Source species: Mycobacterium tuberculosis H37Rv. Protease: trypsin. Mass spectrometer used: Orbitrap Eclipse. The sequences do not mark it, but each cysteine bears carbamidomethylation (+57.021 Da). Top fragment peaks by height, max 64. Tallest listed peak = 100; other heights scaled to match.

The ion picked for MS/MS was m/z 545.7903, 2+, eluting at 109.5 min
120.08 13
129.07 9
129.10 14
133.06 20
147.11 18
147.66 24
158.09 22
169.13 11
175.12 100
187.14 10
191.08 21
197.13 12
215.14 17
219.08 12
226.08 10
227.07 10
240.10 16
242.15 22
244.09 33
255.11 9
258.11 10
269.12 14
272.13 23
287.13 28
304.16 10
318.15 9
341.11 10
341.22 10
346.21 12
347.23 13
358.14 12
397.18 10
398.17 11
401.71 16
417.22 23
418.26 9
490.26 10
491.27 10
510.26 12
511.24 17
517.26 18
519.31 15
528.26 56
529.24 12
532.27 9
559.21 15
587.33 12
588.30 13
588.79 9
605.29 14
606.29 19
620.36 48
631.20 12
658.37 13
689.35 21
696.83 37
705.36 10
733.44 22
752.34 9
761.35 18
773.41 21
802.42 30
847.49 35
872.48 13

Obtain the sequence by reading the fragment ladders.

Precursor m/z = 545.7903, charge = 2+, neutral mass = 1089.566 Da.

Beginning at water plus a proton (19.018), read the y ions from the C-terminus:
y1 147.11: +128.09 = K
y3 347.23: +200.12 = perhaps L/I + S, or T + V (order unknown)
y4 418.26: +71.03 = A
y5 519.31: +101.05 = T
y6 620.36: +101.05 = T
y7 733.44: +113.08 = L/I
y8 847.49: +114.05 = N
From the end of the y ladder to the whole peptide (MH+): 243.08 = perhaps D + Q, or E + N, or G + W (order unknown)

For the b series, read from the N-terminus and start from a proton (1.007):
b2 244.09: +243.08 = perhaps D + Q, or E + N, or G + W (order unknown)
b3 358.14: +114.05 = N

Sequence with mass gaps: [gap 243.08]NLTTA[gap 200.12]K. Leu and Ile weigh the same, so both are written L.

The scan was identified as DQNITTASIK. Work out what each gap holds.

- DQ: calculated 243.086, observed 243.08
- SI: calculated 200.116, observed 200.12
Total: 1089.567 Da calculated, 1089.566 Da from the precursor.

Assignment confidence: high
Annotated peaks:
- 129.10: y(1)-H2O+
- 147.11: y(1)+
- 226.08: b(2)-H2O+
- 227.07: b(2)-NH3+
- 244.09: b(2)+
- 341.11: b(3)-NH3+
- 347.23: y(3)+
- 358.14: b(3)+
- 418.26: y(4)+
- 519.31: y(5)+
- 620.36: y(6)+
- 733.44: y(7)+
- 847.49: y(8)+